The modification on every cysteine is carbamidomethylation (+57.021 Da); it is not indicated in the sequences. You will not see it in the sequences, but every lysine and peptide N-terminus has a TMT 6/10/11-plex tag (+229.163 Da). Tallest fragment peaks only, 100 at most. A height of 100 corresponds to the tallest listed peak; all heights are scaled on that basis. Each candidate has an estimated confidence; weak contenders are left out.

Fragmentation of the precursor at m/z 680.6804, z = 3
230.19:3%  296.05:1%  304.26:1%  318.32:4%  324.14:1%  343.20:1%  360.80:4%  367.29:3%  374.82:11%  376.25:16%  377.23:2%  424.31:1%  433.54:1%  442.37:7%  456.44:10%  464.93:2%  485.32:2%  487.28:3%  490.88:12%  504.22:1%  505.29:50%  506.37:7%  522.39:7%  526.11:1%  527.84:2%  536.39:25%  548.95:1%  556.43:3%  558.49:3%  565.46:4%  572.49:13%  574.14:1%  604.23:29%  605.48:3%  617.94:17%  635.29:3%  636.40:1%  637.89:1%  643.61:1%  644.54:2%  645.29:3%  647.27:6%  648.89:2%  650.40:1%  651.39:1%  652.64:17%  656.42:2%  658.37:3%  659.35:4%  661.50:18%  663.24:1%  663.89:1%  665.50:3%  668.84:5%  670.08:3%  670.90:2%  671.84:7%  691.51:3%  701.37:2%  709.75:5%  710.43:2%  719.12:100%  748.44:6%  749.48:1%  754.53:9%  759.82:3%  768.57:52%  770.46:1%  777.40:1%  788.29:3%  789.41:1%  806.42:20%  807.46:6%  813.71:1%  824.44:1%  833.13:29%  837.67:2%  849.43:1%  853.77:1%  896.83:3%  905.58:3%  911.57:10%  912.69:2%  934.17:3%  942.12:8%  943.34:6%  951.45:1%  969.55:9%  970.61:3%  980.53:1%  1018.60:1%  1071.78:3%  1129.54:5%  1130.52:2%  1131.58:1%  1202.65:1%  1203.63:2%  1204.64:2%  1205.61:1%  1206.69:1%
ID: HGPNLYCYSDVEK - 99%
PTMs: only the fixed ones
Elemental formula: C85[13C]8H140N20[15N]2O27S
Calculated monoisotopic mass: 2039.0188 Da
Matched intensity: 70%
Backbone bonds with an ion: 10 of 12
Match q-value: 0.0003
From protein: Hemopexin (HPX, P02790)
Location: 429-441
Protein's organism: Homo sapiens
Observed mass: 2039.019 Da
Peptide ends: one end was not made by the enzyme
Residues whose order the peaks leave open: G2-N4
Peak labels: y1+ at 376.25; y2+ at 505.29; y3+ at 604.23; y5+ at 806.42; y6+ at 969.55; y7+ at 1129.54; y7++ at 565.46; y12++ at 837.67; b1+ at 367.29; b4+ at 635.29; b5+ at 748.44; b5++ at 374.82; b6+ at 911.57; b6++ at 456.44; b7++ at 536.39; b8++ at 617.94; b9++ at 661.50; b11++ at 768.57; b12++ at 833.13; y2-H2O+ at 487.28; b9-H2O++ or b9-NH3++ at 652.64; b10++ or y4+ at 719.12; y1+ isotope at 377.23; y2+ isotope at 506.37; b4+ isotope at 636.40; b5+ isotope at 749.48; y5+ isotope at 807.46; b6+ isotope at 912.69; y6+ isotope at 970.61; y7+ isotope at 1130.52

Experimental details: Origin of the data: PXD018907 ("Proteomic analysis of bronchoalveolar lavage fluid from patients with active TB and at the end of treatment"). The sample is from Homo sapiens. BALF supernatant filtered, concentrated, albumin/IgG depleted, acetone precipitated, FASP trypsin digestion, TMT 10-plex labelling, pooled, C18 StageTip high-pH fractionation (10 fractions); nanoLC C18, Orbitrap Fusion Lumos, positive DDA SPS-MS3. Experimental condition: material: bronchoalveolar lavage fluid supernatant; mixed groups: active TB pretreatment and end of treatment in one TMT set; extract: albumin and IgG depleted, C18 StageTip fractionated peptides; fraction: fraction 5. The digestion used trypsin. Fragment spectra were generated by CID and measured on Orbitrap Fusion Lumos. MS2 resolution: low (0.5 m/z tolerance).